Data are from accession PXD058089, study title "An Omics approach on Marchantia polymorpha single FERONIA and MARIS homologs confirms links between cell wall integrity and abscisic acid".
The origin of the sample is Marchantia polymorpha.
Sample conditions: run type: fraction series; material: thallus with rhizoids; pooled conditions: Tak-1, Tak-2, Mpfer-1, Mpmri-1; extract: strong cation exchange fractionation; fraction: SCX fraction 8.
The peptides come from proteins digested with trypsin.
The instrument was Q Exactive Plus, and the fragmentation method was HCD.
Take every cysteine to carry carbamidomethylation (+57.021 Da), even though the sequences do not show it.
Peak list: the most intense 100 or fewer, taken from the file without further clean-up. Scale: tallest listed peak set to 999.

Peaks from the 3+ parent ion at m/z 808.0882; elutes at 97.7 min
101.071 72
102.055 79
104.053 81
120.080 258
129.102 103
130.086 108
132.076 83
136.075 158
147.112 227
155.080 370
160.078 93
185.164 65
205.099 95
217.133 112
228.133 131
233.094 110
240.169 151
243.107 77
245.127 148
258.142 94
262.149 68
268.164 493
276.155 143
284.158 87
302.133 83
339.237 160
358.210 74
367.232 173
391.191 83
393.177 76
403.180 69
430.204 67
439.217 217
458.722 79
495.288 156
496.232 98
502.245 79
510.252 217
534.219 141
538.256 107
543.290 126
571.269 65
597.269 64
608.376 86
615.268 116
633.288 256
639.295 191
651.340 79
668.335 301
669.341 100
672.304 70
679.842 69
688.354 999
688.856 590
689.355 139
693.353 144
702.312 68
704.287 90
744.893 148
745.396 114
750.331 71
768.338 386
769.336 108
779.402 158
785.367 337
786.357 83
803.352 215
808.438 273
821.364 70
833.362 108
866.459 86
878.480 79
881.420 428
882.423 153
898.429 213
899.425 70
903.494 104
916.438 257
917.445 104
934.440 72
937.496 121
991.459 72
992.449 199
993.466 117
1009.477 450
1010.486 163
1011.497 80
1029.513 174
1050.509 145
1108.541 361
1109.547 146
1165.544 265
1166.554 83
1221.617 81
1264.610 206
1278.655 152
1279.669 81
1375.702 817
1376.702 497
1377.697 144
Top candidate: MTTEAVSTILPGLVQLEEAYEK (almost certain)
Mods: none | Elemental formula: C107H176N24O37S | Error: +3.2 ppm | Bond coverage: 17 of 21 | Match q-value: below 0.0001 | Residues the ladder does not order: M1-T2, T3-A5, S7-T8
Fragment matches: 101.071 Q immonium | 102.055 E immonium | 104.053 M immonium | 129.102 y1-18 | 130.086 y1-17 | 136.075 Y immonium | 147.112 y1 | 155.080 int(PG) | 205.099 a2 | 228.133 int(VQ) | 233.094 b2 | 258.142 y2-18 | 268.164 int(LPG) | 276.155 y2 | 302.133 int(TEA) | 367.232 int(PGLV) | 403.180 int(TTEA) | 439.217 y3 | 495.288 int(PGLVQ) | 496.232 y8-18^2+ | 510.252 y4 | 534.219 b5 | 608.376 int(PGLVQL) | 633.288 b6 | 639.295 y5 | 679.842 y12-17^2+ | 688.354 y12^2+ | 688.856 y12^2+ M+1 | 689.355 y12^2+ M+2 | 702.312 b7-18 | 744.893 y13^2+ | 745.396 y13^2+ M+1 | 750.331 y6-18 | 768.338 y6 | 769.336 y6 M+1 | 803.352 b8-18 | 821.364 b8 | 881.420 y7 | 882.423 y7 M+1 | 916.438 b9-18 | 917.445 b9-18 M+1 | 934.440 b9 | 991.459 y8-18 | 992.449 y8-17 | 1009.477 y8 | 1010.486 y8 M+1 | 1011.497 y8 M+2 | 1029.513 b10-18 | 1108.541 y9 | 1109.547 y9 M+1 | 1221.617 y10 | 1278.655 y11 | 1279.669 y11 M+1 | 1375.702 y12 | 1376.702 y12 M+1 | 1377.697 y12 M+2